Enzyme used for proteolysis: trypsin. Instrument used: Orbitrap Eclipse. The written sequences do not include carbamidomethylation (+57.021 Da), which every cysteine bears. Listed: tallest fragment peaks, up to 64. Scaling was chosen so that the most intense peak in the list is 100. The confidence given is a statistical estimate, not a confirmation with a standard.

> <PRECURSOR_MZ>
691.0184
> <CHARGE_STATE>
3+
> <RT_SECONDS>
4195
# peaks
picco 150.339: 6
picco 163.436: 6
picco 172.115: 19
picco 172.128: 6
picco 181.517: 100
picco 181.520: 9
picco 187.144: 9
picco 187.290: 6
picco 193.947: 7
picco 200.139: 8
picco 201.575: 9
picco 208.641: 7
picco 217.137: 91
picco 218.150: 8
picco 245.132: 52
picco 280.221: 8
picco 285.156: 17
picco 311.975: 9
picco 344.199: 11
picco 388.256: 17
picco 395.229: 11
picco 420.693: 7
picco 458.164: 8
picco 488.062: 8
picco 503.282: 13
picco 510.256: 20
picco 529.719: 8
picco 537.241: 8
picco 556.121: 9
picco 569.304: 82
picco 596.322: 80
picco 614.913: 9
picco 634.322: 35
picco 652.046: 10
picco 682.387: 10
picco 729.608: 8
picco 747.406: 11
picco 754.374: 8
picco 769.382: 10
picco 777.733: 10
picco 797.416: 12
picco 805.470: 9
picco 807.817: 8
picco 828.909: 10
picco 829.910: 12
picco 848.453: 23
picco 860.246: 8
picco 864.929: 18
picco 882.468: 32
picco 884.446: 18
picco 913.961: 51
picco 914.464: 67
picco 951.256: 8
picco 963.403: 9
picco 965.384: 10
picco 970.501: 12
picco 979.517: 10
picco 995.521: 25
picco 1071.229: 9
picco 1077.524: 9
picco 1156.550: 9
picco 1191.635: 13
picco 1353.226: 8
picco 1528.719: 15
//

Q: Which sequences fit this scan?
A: MLVAKPEFCFTIMDIGAK [secure]

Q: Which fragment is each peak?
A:
200.139,y2-H2O
217.137,a2
218.150,y2
245.132,b2
344.199,b3
388.256,y4
503.282,y5
634.322,y6
747.406,y7
828.909,y14^2+
848.453,y8
913.961,y16^2+
914.464,y16^2+ iso1
970.501,y17^2+
995.521,y9
1528.719,y13
Apparently also in the isolation window: GGENALQVLPPLSDIPPEAR (3+), giving y5 569.304, y6 682.387, b8 769.382, y7 797.416, b9 882.468, y8 884.446, b10 979.517, y11 1191.635